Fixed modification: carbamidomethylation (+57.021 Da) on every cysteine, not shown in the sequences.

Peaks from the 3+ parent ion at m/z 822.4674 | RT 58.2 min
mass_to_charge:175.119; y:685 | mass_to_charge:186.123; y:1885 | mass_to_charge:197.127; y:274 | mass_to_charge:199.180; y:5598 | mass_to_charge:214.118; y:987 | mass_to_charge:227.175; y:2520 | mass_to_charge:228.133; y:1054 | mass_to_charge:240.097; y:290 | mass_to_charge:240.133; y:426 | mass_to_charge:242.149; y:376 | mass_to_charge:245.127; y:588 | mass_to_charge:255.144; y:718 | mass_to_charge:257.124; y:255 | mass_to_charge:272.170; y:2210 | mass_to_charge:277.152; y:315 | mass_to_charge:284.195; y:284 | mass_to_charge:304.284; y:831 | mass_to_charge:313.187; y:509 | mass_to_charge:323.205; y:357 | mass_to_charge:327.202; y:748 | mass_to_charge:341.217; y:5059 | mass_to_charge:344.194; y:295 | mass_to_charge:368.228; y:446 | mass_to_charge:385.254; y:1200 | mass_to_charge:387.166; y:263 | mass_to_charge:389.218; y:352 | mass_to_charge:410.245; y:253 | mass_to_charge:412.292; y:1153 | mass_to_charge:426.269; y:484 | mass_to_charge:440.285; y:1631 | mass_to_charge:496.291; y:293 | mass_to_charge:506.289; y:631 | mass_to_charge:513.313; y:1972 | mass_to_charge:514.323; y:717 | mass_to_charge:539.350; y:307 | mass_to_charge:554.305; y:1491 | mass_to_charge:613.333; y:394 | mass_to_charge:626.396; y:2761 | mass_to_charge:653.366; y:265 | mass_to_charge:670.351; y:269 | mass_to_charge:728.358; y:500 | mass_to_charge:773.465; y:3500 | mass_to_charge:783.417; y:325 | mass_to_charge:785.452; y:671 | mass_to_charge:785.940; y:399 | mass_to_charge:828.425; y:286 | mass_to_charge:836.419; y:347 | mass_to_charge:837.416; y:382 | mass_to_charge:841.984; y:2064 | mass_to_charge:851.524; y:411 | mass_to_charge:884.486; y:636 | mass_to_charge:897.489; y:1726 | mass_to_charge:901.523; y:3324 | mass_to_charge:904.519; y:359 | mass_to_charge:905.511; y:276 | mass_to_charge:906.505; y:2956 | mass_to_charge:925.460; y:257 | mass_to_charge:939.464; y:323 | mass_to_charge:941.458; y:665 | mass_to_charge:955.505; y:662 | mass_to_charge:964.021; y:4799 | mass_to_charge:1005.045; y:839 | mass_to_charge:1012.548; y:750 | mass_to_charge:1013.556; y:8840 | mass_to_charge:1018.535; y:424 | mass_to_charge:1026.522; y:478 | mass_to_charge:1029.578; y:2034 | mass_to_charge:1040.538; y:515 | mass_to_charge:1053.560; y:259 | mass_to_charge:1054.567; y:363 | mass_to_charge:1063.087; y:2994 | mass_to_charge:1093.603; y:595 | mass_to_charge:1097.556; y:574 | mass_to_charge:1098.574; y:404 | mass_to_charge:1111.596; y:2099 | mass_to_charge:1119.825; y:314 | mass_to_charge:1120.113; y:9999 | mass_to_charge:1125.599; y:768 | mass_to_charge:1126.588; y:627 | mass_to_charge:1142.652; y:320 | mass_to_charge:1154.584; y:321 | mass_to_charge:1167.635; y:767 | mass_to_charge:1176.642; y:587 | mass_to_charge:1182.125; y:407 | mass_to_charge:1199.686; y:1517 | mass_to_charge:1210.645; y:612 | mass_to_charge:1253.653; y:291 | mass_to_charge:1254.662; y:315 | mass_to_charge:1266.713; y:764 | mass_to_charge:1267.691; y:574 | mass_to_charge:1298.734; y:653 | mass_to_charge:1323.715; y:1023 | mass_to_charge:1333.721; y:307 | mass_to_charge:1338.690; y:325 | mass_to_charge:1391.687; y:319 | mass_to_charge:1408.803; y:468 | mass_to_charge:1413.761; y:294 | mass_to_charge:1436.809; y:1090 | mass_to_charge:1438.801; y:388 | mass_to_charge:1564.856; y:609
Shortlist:
* LINVVDELRDVGLQQFIQLPR 99%
Molecular formula: C111H185N31O32 | Calculated mass: 2464.3802 Da | Mass error: +0.1 ppm | Explained intensity: 79% | Bond coverage: 19 of 20 | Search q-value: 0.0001 | Neutral mass: 2464.380 Da | Order not fixed by the main ion series: R9-D10
Explained peaks:
175.119 → y1+
272.170 → y2+
385.254 → y3+
513.313 → y4+
626.396 → y5+
773.465 → y6+
901.523 → y7+
1029.578 → y8+
1142.652 → y9+
1199.686 → y10+
785.452 → y13++
841.984 → y14++
906.505 → y15++
964.021 → y16++
1013.556 → y17++
1063.087 → y18++
1120.113 → y19++
1176.642 → y20++
227.175 → b2+
341.217 → b3+
440.285 → b4+
539.350 → b5+
783.417 → b7+
1167.635 → b10+
1266.713 → b11+
1323.715 → b12+
1436.809 → b13+
1564.856 → b14+
255.144 → y2-NH3+
368.228 → y3-NH3+
496.291 → y4-NH3+
884.486 → y7-NH3+
1012.548 → y8-NH3+
955.505 → y16-NH3++
1005.045 → y17-NH3++
1054.567 → y18-NH3++
1111.596 → y19-NH3++
323.205 → b3-H2O+
653.366 → b12-H2O++
199.180 → a2+
412.292 → a4+
1408.803 → a13+
186.123 → internal NV-CO
214.118 → internal NV
228.133 → internal IN
242.149 → internal LQ
257.124 → internal QQ
313.187 → internal NVV
327.202 → internal INV
389.218 → internal QFI
426.269 → internal INVV

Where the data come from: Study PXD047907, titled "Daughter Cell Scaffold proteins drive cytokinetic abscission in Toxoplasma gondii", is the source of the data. Sample from Toxoplasma gondii GT1. Enzyme used for proteolysis: trypsin. For these measurements the instrument was Q Exactive.